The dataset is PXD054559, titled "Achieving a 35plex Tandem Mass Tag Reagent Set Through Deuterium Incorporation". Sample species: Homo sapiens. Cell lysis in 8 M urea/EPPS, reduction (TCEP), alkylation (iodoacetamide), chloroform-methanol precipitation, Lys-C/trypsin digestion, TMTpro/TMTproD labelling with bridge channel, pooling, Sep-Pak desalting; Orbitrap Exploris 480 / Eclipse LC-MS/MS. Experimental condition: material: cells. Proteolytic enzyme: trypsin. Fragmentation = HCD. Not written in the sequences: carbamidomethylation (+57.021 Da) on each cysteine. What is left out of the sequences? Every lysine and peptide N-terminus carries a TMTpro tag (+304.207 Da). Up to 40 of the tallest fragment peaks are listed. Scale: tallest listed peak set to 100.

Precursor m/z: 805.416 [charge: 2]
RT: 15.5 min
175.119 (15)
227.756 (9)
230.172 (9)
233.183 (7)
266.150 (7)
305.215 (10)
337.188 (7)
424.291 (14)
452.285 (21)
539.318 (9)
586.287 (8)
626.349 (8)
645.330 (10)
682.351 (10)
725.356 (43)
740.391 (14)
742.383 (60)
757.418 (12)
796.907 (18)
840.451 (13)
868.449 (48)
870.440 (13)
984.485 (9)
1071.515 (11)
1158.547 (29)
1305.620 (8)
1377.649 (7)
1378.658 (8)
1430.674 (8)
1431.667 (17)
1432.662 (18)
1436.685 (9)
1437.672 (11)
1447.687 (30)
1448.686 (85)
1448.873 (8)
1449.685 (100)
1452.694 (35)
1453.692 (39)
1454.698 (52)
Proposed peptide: FSSNQPPAAGSSR (99%)
Calculated monoisotopic mass: 1608.8181 Da
Backbone bonds with an ion: 7 of 12
From protein: Inverted formin-2 (INF2, Q27J81)
Residues: 1116-1128
Observed mass: 1608.817 Da
Peak annotations:
- 175.119: y1
- 266.150: PPA internal
- 305.215: cleaved tag
- 337.188: PPAA internal
- 424.291: a1
- 452.285: b1
- 539.318: b2
- 626.349: b3
- 645.330: y7
- 725.356: y8-NH3
- 740.391: b4
- 742.383: y8
- 796.907: precursor-NH3++
- 840.451: a5
- 868.449: b5
- 870.440: y9
- 984.485: y10
- 1071.515: y11
- 1158.547: y12